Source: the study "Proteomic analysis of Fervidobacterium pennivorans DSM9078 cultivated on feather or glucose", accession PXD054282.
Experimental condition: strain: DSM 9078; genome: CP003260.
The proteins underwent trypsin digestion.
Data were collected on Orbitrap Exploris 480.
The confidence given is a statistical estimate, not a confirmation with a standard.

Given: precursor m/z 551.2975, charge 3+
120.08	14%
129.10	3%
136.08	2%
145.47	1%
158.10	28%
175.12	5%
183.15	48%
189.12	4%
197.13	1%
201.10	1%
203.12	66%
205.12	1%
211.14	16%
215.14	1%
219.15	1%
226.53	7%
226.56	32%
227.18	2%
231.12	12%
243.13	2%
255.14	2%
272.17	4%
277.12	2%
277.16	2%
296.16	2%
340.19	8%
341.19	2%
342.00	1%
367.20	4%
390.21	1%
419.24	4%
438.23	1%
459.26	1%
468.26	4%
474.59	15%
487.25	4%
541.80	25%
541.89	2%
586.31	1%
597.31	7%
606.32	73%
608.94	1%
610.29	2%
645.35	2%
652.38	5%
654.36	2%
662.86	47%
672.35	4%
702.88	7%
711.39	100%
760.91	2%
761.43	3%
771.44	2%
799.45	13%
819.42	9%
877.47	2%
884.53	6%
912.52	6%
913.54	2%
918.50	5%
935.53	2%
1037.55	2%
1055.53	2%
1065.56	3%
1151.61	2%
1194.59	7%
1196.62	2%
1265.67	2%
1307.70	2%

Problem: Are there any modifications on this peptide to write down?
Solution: No modifications to list.

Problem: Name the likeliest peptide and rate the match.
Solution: MVPIEFVFNRFPR
Conf.: 0.99
Alternative assignments: none close

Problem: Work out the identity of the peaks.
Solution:
- 711.39: y11++
- 606.32: y9++
- 203.12: a2+
- 183.15: internal PI-CO
- 662.86: y10++
- 541.80: y8++
- 211.14: internal PI
- 474.59: y11+++
- 120.08: F immonium
- 231.12: b2+
- 819.42: y6-NH3+
- 340.19: internal PIE
- 702.88: y11-NH3++
- 597.31: y9-H2O++
- 1194.59: y9-NH3+
- 918.50: y7-NH3+
- 175.12: y1+
- 672.35: y5-NH3+
- 419.24: y3+
- 468.26: y7++
- 487.25: internal PIEF
- 272.17: y2+
- 1065.56: y8-NH3+
- 243.13: internal IE
- 255.14: y2-NH3+
- 1307.70: y10-NH3+
- 215.14: internal IE-CO
- 197.13: internal VP